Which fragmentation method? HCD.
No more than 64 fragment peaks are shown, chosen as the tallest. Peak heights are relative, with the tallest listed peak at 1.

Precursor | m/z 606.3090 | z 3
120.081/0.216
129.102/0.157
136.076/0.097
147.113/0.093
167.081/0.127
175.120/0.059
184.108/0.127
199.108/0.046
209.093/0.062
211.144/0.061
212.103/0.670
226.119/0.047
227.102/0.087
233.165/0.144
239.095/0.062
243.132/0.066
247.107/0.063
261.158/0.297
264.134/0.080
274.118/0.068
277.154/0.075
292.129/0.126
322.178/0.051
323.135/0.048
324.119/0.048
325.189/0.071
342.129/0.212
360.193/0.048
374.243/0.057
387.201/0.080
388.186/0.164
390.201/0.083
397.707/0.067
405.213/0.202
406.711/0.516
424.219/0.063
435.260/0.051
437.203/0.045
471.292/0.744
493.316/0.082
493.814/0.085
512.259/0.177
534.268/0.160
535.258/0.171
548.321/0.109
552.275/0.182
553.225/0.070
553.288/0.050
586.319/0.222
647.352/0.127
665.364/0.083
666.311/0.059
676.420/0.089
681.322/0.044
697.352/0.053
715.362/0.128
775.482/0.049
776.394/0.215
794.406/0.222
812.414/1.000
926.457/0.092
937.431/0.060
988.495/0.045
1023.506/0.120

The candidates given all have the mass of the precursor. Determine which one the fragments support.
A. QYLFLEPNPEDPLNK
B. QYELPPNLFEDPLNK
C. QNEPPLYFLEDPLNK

The peptide is QYLFLEPNPEDPLNK (A).

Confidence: very strong
Peak labels:
| m/z | ion |
|---|---|
| 812.414 | y7 |
| 471.292 | y4 |
| 212.103 | int. PN |
| 406.711 | y7²⁺ |
| 261.158 | y2 |
| 794.406 | b6 |
| 586.319 | y5 |
| 120.081 | F immonium |
| 776.394 | b6-H2O |
| 342.129 | int. PED |
| 405.213 | b3 |
| 512.259 | y9²⁺ |
| 535.258 | b4-NH3 |
| 388.186 | b3-NH3 |
| 534.268 | b4-H2O |
| 129.102 | y1-H2O |
| 715.362 | y6 |
| 184.108 | int. PN-CO |
| 647.352 | b5-H2O |
| 292.129 | b2 |
| 1023.506 | y9 |
| 136.076 | Y immonium |
| 147.113 | y1 |
| 926.457 | y8 |
| 227.102 | int. EP |
| 665.364 | b5 |
| 390.201 | int. FLE |
| 387.201 | b3-H2O |
| 264.134 | a2 |
| 277.154 | int. YL |
| 325.189 | int. PLN |
| 553.225 | int. PNPED |
| 274.118 | b2-H2O |
| 397.707 | y7-H2O²⁺ |
| 243.132 | int. LE |
| 209.093 | int. EP-H2O |
| 211.144 | int. PL |
| 666.311 | int. PEDPLN |
| 374.243 | y3 |
| 697.352 | y6-H2O |
| 324.119 | int. PED-H2O |
| 199.108 | int. EP-CO |